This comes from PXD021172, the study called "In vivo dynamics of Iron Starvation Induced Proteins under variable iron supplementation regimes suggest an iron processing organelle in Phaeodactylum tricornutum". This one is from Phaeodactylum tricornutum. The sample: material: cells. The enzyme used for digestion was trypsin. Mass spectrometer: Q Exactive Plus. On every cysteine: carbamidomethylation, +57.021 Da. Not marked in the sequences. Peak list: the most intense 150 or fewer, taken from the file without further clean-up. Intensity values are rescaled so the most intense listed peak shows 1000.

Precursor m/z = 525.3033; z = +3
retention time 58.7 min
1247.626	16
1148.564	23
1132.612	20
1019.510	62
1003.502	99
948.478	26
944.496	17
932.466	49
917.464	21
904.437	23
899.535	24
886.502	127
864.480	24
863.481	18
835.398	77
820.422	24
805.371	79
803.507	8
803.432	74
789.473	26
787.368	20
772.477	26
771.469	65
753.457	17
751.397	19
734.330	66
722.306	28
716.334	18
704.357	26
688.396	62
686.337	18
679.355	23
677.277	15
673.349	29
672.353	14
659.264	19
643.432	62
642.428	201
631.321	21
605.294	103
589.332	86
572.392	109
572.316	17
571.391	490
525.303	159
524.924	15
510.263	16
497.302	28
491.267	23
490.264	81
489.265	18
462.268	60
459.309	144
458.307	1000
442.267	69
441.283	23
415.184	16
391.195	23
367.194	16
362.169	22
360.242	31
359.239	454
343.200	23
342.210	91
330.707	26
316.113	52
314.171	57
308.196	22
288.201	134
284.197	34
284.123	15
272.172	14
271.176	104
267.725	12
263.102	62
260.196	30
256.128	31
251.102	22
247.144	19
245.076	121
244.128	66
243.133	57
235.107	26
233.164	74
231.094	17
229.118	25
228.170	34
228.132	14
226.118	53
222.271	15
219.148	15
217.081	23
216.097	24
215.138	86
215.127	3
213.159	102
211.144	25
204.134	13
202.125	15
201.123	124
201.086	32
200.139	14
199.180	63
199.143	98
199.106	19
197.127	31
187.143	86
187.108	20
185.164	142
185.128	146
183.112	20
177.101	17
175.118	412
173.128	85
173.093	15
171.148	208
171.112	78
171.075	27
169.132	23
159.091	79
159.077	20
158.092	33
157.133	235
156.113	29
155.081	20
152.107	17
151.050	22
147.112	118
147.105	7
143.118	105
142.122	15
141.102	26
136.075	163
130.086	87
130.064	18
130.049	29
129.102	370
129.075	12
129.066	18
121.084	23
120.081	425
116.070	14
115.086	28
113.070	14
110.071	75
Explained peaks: y1 175.118, y2 288.201, y3 359.239, y4 458.307, y5 571.391, y6 642.428, y7 771.469, y8 886.502, b2 199.143, b4 442.267, b5 589.332, b6 688.396, b7 803.432, b8 932.466, b9 1003.502, y1-NH3 158.092, y2-NH3 271.176, y3-NH3 342.210, y4-NH3 441.283, y7-H2O 753.457, a2 171.148, precursor³⁺ 525.303, int. VA-CO 143.118, int. AI-CO 157.133, int. VA 171.112, int. EA-CO 173.093, int. AI 185.128, int. IV-CO 185.164, int. EA 201.086, int. IV 213.159, int. DE-CO 217.081, int. FV-CO 219.148, int. VK 228.170, int. DF-CO 235.107, int. KD 244.128, int. DE 245.076, int. FV 247.144, int. DF 263.102, int. AIV 284.197, int. EAI 314.171, int. DEA 316.113, int. DFV 362.169, int. KDF 391.195, int. VKDF 490.264, immonium F 120.081, immonium F isotope 121.084, y3 isotope 360.242, y4 isotope 459.309, int. VKDF isotope 491.267, y5 isotope 572.392, y6 isotope 643.432, y7 isotope 772.477
Top candidate: VVKDFVDEAIVAIR
Match confidence: 0.99
PTMs: none | Mass error: +0.3 ppm | Bond coverage: 11 of 13 | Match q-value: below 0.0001 | Species: Phaeodactylum tricornutum | Observed mass: 1572.888 Da | Residues whose order the peaks leave open: K3-D4